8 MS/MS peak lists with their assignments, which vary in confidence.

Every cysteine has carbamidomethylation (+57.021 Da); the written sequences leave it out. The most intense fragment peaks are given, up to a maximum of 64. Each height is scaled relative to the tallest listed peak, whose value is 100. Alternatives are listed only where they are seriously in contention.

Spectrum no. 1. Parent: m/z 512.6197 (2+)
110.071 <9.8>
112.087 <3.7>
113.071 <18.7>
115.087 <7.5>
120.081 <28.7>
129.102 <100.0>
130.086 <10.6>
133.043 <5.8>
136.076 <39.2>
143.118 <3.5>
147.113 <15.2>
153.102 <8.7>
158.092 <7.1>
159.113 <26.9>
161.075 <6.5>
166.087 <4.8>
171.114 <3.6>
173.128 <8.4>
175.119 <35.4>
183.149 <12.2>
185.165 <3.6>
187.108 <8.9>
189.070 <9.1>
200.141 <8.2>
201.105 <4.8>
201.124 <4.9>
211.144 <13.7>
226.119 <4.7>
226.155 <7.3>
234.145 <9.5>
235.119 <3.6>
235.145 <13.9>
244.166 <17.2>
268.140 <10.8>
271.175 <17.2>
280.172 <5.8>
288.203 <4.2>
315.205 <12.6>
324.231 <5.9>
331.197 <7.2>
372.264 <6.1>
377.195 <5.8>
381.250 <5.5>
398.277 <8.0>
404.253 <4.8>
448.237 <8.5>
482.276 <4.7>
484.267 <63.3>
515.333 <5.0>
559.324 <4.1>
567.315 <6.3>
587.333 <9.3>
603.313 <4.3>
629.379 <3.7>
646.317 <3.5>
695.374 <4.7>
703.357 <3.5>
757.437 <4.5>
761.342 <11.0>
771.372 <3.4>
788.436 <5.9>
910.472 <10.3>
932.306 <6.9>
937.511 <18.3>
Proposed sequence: none found

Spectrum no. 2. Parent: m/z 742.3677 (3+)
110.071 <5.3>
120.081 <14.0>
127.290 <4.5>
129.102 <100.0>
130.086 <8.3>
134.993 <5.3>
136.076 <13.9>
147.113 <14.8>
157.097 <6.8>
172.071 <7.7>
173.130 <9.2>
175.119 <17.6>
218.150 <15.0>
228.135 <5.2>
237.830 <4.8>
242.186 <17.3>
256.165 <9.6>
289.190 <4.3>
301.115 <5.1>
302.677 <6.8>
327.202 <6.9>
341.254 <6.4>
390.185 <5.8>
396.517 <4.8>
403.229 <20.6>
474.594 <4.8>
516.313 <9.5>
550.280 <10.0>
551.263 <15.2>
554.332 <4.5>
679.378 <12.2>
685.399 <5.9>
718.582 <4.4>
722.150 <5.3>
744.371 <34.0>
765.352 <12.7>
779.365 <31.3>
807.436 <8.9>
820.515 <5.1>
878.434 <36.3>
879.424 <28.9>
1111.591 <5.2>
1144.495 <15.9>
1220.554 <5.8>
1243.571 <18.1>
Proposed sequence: unassigned

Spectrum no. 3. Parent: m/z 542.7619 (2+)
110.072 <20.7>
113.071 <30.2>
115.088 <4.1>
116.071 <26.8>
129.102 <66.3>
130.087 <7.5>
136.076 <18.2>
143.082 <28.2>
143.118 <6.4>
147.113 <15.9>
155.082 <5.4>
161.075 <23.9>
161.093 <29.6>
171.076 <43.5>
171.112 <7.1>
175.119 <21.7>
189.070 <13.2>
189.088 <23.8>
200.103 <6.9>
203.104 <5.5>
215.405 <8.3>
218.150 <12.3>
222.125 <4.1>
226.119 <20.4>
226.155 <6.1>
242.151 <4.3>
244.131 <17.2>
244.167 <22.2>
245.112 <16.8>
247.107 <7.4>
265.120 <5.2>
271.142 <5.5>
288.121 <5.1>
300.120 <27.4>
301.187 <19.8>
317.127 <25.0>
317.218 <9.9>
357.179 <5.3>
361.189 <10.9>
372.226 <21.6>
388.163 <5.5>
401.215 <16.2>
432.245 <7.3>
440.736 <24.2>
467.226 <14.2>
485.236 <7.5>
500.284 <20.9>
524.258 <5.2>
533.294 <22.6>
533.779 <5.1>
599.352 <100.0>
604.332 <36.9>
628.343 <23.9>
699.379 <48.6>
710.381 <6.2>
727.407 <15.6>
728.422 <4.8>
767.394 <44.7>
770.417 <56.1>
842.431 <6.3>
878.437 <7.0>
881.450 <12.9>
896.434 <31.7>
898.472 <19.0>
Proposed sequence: none found

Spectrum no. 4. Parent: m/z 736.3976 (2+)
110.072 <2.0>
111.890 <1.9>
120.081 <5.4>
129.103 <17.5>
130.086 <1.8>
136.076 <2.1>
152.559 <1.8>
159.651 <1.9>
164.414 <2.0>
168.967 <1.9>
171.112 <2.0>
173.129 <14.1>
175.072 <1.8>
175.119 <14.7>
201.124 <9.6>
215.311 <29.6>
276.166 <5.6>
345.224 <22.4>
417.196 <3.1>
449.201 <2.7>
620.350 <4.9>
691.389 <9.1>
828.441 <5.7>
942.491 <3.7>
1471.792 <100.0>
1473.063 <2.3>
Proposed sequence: no reliable match

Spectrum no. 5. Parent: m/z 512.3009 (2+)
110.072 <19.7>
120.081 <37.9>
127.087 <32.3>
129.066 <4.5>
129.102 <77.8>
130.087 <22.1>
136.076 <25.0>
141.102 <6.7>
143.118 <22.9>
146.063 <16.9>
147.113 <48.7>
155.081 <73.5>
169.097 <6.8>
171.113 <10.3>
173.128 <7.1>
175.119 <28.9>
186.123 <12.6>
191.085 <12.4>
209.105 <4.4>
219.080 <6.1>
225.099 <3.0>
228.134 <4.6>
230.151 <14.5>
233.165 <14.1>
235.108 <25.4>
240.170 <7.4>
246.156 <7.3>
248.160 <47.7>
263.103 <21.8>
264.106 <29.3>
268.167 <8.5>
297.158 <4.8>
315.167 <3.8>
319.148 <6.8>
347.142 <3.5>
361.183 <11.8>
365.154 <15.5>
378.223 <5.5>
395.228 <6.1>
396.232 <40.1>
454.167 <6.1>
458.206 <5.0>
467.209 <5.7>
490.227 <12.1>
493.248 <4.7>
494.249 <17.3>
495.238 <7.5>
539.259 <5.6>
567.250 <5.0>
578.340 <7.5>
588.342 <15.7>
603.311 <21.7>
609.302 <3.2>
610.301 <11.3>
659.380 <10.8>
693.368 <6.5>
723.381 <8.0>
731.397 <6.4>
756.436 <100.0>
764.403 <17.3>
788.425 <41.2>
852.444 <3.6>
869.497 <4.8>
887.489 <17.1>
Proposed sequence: GPLPASQVVR - more likely than not, 65%
Fragment assignments:
110.072 <19.7> = unassigned
120.081 <37.9> = unassigned
127.087 <32.3> = a2
129.066 <4.5> = unassigned
129.102 <77.8> = unassigned
130.087 <22.1> = unassigned
136.076 <25.0> = unassigned
141.102 <6.7> = unassigned
143.118 <22.9> = unassigned
146.063 <16.9> = unassigned
147.113 <48.7> = unassigned
155.081 <73.5> = b2
169.097 <6.8> = unassigned
171.113 <10.3> = unassigned
173.128 <7.1> = unassigned
175.119 <28.9> = y1
186.123 <12.6> = unassigned
191.085 <12.4> = unassigned
209.105 <4.4> = unassigned
219.080 <6.1> = unassigned
225.099 <3.0> = unassigned
228.134 <4.6> = unassigned
230.151 <14.5> = unassigned
233.165 <14.1> = unassigned
235.108 <25.4> = unassigned
240.170 <7.4> = a3
246.156 <7.3> = unassigned
248.160 <47.7> = unassigned
263.103 <21.8> = unassigned
264.106 <29.3> = unassigned
268.167 <8.5> = b3
297.158 <4.8> = SQV-H2O internal
315.167 <3.8> = SQV internal
319.148 <6.8> = unassigned
347.142 <3.5> = unassigned
361.183 <11.8> = unassigned
365.154 <15.5> = unassigned
378.223 <5.5> = unassigned
395.228 <6.1> = unassigned
396.232 <40.1> = unassigned
454.167 <6.1> = unassigned
458.206 <5.0> = unassigned
467.209 <5.7> = unassigned
490.227 <12.1> = unassigned
493.248 <4.7> = unassigned
494.249 <17.3> = unassigned
495.238 <7.5> = unassigned
539.259 <5.6> = unassigned
567.250 <5.0> = unassigned
578.340 <7.5> = unassigned
588.342 <15.7> = y5
603.311 <21.7> = unassigned
609.302 <3.2> = unassigned
610.301 <11.3> = unassigned
659.380 <10.8> = y6
693.368 <6.5> = unassigned
723.381 <8.0> = unassigned
731.397 <6.4> = unassigned
756.436 <100.0> = y7
764.403 <17.3> = unassigned
788.425 <41.2> = unassigned
852.444 <3.6> = unassigned
869.497 <4.8> = unassigned
887.489 <17.1> = unassigned

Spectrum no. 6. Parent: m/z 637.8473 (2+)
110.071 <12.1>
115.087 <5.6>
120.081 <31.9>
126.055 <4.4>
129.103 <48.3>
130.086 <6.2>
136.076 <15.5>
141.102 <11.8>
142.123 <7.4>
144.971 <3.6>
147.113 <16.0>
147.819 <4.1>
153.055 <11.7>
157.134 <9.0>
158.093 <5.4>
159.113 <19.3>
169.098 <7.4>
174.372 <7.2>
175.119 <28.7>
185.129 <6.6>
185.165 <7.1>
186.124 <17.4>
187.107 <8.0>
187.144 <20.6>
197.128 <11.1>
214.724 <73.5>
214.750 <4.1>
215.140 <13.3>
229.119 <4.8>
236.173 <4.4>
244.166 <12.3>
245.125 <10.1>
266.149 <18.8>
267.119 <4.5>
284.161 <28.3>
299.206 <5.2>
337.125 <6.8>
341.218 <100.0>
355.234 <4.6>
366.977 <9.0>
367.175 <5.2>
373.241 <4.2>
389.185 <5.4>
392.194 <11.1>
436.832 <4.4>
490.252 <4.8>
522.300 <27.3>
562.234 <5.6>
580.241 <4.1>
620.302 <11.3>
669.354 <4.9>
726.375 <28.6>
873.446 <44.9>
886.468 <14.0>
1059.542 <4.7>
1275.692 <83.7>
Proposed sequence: unknown

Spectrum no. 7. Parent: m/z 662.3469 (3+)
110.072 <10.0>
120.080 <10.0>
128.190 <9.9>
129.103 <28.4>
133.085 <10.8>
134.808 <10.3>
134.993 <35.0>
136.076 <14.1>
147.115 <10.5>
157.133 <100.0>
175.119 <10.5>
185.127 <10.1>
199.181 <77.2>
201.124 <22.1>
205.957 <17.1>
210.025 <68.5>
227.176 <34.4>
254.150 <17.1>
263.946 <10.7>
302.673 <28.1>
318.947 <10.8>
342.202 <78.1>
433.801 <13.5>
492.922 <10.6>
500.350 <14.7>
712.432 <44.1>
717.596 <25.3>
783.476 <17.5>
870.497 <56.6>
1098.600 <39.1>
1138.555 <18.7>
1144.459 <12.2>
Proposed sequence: unassigned

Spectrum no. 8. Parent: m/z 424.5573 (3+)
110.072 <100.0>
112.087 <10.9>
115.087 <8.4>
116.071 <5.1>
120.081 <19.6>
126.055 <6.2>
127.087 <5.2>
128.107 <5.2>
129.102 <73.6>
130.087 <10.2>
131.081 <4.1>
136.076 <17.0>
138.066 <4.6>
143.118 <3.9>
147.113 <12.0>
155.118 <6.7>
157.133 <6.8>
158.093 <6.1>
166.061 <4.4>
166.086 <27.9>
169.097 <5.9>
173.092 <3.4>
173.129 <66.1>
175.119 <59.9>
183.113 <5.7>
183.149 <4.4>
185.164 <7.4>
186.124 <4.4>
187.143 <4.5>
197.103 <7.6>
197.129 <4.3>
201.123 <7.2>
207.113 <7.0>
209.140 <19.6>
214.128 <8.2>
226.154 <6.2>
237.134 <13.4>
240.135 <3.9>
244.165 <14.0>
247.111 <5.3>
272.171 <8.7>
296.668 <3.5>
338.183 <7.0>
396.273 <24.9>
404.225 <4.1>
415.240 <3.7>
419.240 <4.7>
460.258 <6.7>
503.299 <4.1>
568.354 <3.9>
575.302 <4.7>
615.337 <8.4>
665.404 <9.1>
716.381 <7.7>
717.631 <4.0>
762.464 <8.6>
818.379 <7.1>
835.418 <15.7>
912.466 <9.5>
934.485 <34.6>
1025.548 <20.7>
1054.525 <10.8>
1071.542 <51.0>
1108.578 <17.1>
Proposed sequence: TVHVNENFRR - more likely than not, 75%
Fragment assignments:
110.072 <100.0> = Imm-H
112.087 <10.9> = Imm-R-NH3
115.087 <8.4> = unassigned
116.071 <5.1> = unassigned
120.081 <19.6> = Imm-F
126.055 <6.2> = unassigned
127.087 <5.2> = unassigned
128.107 <5.2> = unassigned
129.102 <73.6> = unassigned
130.087 <10.2> = unassigned
131.081 <4.1> = unassigned
136.076 <17.0> = unassigned
138.066 <4.6> = unassigned
143.118 <3.9> = unassigned
147.113 <12.0> = unassigned
155.118 <6.7> = unassigned
157.133 <6.8> = unassigned
158.093 <6.1> = y1-NH3
166.061 <4.4> = unassigned
166.086 <27.9> = unassigned
169.097 <5.9> = unassigned
173.092 <3.4> = unassigned
173.129 <66.1> = a2
175.119 <59.9> = y1
183.113 <5.7> = b2-H2O
183.149 <4.4> = unassigned
185.164 <7.4> = unassigned
186.124 <4.4> = unassigned
187.143 <4.5> = unassigned
197.103 <7.6> = unassigned
197.129 <4.3> = unassigned
201.123 <7.2> = b2
207.113 <7.0> = unassigned
209.140 <19.6> = VH-CO internal
214.128 <8.2> = unassigned
226.154 <6.2> = unassigned
237.134 <13.4> = VH internal
240.135 <3.9> = unassigned
244.165 <14.0> = unassigned
247.111 <5.3> = unassigned
272.171 <8.7> = unassigned
296.668 <3.5> = y4 2+
338.183 <7.0> = b3
396.273 <24.9> = unassigned
404.225 <4.1> = unassigned
415.240 <3.7> = unassigned
419.240 <4.7> = b4-H2O
460.258 <6.7> = unassigned
503.299 <4.1> = unassigned
568.354 <3.9> = unassigned
575.302 <4.7> = y4-NH3
615.337 <8.4> = unassigned
665.404 <9.1> = unassigned
716.381 <7.7> = unassigned
717.631 <4.0> = unassigned
762.464 <8.6> = unassigned
818.379 <7.1> = unassigned
835.418 <15.7> = y6
912.466 <9.5> = unassigned
934.485 <34.6> = y7
1025.548 <20.7> = unassigned
1054.525 <10.8> = y8-NH3
1071.542 <51.0> = y8
1108.578 <17.1> = unassigned

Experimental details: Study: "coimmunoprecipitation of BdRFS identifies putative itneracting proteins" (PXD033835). The sample comes from Brachypodium distachyon. Co-IP eluates run briefly on 12.5% SDS-PAGE, excised as single band, reduced, alkylated, in-gel trypsin digested; nanoLC on C18 PepMap 25 cm, 30 min gradient; Q Exactive HF-X top-15 DDA with HCD. Proteins were cut into peptides with trypsin. Charge deconvolution was applied to those fragments whose charge was readable.